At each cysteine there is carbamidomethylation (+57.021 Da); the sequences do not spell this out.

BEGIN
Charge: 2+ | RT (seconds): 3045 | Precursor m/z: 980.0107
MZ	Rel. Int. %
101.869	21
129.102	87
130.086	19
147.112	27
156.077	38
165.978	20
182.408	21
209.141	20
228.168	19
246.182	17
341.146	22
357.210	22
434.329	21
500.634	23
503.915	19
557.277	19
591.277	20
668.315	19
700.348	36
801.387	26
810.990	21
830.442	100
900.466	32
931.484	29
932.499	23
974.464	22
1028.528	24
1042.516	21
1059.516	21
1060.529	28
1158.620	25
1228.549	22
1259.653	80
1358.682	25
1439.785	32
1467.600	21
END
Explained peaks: 129.10 (y1-H2O), 130.09 (y1-NH3), 147.11 (y1), 228.17 (b2), 246.18 (y2), 341.15 (PGGE internal), 700.35 (b6), 801.39 (b7), 830.44 (y8), 900.47 (b8), 931.48 (y9), 1028.53 (b9), 1042.52 (y10-NH3), 1158.62 (y11), 1259.65 (y12)
Call: KVDEEVTVQTPGGEMLVK - 0.90
Chemical formula: C84H143N21O30S; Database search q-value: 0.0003; Protein match: Transcription elongation factor GreA (greA, A0AAP7N5K6); Organism: Bacillus amyloliquefaciens; Precursor neutral mass: 1958.007 Da

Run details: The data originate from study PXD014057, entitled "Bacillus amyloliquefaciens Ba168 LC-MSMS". The sample derives from Bacillus amyloliquefaciens. Sample conditions: strain: Ba168 (CGMCC 6462); material: culture supernatant proteins; medium: inorganic nitrogen medium (glucose, ammonium sulfate); time: 72 h; extract: ammonium sulfate precipitate, tryptic digest. For digestion, trypsin was used. Spectra from Q Exactive.